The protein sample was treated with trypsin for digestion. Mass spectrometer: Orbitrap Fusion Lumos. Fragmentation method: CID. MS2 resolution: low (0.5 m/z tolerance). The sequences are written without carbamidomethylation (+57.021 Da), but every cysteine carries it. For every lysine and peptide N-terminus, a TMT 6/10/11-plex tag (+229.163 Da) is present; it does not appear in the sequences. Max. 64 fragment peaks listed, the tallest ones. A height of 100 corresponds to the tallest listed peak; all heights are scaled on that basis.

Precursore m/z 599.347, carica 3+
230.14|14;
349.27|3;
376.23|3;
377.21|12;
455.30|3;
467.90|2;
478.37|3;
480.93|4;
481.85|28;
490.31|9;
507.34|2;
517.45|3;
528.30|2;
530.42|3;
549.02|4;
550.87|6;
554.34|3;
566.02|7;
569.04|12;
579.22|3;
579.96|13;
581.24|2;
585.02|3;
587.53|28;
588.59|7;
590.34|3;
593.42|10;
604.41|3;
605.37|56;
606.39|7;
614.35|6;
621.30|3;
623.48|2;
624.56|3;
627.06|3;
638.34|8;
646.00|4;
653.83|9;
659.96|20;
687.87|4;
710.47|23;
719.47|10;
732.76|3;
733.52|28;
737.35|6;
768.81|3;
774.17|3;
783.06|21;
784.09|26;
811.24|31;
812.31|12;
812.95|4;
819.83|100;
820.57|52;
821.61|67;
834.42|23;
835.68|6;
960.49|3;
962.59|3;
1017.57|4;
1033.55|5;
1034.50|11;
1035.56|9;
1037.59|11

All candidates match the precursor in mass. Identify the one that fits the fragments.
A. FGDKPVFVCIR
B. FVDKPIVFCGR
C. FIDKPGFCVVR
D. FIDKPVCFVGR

Pick D, FIDKPVCFVGR. A count of matched b and y ions gives 5 for A, 7 for B, 11 for C and 17 for D.

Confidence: 99%
Matched peaks: 349.27: a(1)+, 377.21: b(1)+, 478.37: y(4)+, 481.85: b(4)++, 490.31: b(2)+, 530.42: b(5)++, 579.96: b(6)++, 593.42: p-H2O+++, 605.37: b(3)+, 606.39: b(3)+ isotope, 638.34: y(5)+, 653.83: y(9)++, 659.96: b(7)++, 710.47: y(10)++, 733.52: b(8)++, 737.35: y(6)+, 783.06: b(9)++, 811.24: b(10)++, 834.42: y(7)+, 962.59: b(4)+